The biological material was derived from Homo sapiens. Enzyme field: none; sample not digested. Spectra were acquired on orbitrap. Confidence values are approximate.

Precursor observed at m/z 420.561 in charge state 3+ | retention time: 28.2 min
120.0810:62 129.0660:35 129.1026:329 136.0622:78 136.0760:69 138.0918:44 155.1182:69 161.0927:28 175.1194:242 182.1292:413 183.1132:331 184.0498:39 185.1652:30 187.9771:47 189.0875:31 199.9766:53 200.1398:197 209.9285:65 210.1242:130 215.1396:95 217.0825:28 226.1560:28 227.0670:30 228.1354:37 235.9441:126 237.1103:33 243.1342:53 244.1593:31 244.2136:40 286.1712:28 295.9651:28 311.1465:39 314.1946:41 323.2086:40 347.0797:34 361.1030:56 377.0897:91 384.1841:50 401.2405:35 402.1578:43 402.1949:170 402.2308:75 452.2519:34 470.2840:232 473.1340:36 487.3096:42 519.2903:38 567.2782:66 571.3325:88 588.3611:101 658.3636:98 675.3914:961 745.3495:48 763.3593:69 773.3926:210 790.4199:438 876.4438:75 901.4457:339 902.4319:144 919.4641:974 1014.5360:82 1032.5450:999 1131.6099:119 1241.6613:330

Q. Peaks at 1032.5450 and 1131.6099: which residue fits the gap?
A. The gap amounts to 99.0649; the matching residue is valine (V) at residue mass 99.0684.

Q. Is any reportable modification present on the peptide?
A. No modifications to list.

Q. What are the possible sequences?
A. {"QVIEDSTGVRR": "high"}

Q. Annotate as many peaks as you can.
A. 161.09 [int ST-CO], 175.12 [y1], 189.09 [int ST], 200.14 [a2], 210.12 [b2-H2O], 215.14 [int IE-CO], 228.14 [b2], 243.13 [int IE], 244.16 [y4²⁺], 286.17 [y5-NH3²⁺], 314.19 [y2-NH3], 323.21 [b3-H2O], 452.25 [b4-H2O], 470.28 [y4-NH3], 487.31 [y4], 567.28 [b5-H2O], 571.33 [y5-NH3], 588.36 [y5], 658.36 [y6-NH3], 675.39 [y6], 773.39 [y7-NH3], 790.42 [y7], 901.45 [y8-H2O], 902.43 [y8-NH3], 919.46 [y8], 1014.54 [y9-H2O], 1032.55 [y9], 1131.61 [y10]

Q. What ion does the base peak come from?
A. m/z 1032.5450 is assigned as y9, that is, the last 9 residues (IEDSTGVRR), charge 1+.

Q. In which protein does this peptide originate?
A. Fibronectin type III domain-containing protein 3B (FNDC3B, Q53EP0), residues 88 to 98.

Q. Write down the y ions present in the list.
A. y1, y4, y5, y6, y7, y8, y9 and y10.